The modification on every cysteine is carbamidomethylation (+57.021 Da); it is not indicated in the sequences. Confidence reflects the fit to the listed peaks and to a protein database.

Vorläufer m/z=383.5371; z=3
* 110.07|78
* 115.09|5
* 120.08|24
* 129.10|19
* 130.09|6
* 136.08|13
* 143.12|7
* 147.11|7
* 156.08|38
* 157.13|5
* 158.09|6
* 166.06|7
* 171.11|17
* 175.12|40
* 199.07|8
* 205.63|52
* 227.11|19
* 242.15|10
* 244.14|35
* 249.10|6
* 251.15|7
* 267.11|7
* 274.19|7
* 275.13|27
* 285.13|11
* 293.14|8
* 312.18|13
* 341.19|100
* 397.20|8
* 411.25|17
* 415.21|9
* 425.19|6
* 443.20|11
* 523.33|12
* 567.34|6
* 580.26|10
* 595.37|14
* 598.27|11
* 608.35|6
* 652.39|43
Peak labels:
156.08  y1
293.14  y2
598.27  y5
244.14  b2
341.19  b3
608.35  b6
275.13  y2-18
580.26  y5-18
227.11  b2-17
143.12  internal-LG-28
171.11  internal-LG
285.13  internal-FH
443.20  internal-GTFH
110.07  imm(H)
120.08  imm(F)
Top candidate: SRPPLGTFHH [firm]
Chemical formula: C52H77N17O13
Explained intensity: 55%
Backbone bonds with an ion: 6 of 9
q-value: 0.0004
Precursor neutral mass: 1147.589 Da
Cleavage: one end was not made by the enzyme
Residues the ladder does not order: S1-R2, P4-L5, T7-F8

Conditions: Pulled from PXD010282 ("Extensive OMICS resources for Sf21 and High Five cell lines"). The study's record names Spodoptera frugiperda and Trichoplusia ni. Sample conditions: strain: Sf21; material: cells; extract: tryptic peptides, high pH reversed-phase prefractionated; method: MaxQuant Andromeda peak list, HCD FTMS. Cleaved with trypsin. Fragment peaks have been charge-reduced to 1+ wherever their charge could be determined.